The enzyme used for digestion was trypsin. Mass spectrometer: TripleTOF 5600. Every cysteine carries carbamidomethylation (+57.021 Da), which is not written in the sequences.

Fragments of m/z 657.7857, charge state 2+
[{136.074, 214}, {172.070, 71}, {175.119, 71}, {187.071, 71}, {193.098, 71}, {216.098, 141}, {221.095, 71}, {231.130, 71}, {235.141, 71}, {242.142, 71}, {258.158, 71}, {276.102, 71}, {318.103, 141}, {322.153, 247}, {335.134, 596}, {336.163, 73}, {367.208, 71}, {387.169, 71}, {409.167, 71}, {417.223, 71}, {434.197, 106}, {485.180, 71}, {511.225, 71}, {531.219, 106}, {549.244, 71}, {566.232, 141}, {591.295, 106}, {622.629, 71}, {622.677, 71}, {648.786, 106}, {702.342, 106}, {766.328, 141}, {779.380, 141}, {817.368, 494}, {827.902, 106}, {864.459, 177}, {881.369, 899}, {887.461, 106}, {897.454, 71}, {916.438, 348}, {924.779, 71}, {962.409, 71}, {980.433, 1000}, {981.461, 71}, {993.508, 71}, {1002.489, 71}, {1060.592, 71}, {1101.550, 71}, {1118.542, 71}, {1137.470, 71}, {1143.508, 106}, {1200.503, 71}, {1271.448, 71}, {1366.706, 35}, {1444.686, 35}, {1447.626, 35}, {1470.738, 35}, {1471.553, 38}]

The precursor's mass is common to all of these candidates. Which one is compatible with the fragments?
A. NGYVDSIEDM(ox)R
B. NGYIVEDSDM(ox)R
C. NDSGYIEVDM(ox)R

A; NGYVDSIEDM(ox)R.

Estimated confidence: almost certain, 99%
Fragment annotation: 136.074 = imm. Y | 172.070 = b2 | 175.119 = y1 | 318.103 = b3-NH3 | 322.153 = y2 | 335.134 = b3 | 434.197 = b4 | 531.219 = b5-H2O | 566.232 = y4 | 648.786 = precursor-H2O^2+ | 702.342 = y6-CH4SO | 766.328 = y6 | 817.368 = y7-CH4SO | 881.369 = y7 | 916.438 = y8-CH4SO | 962.409 = y8-H2O | 980.433 = y8 | 1143.508 = y9 | 1200.503 = y10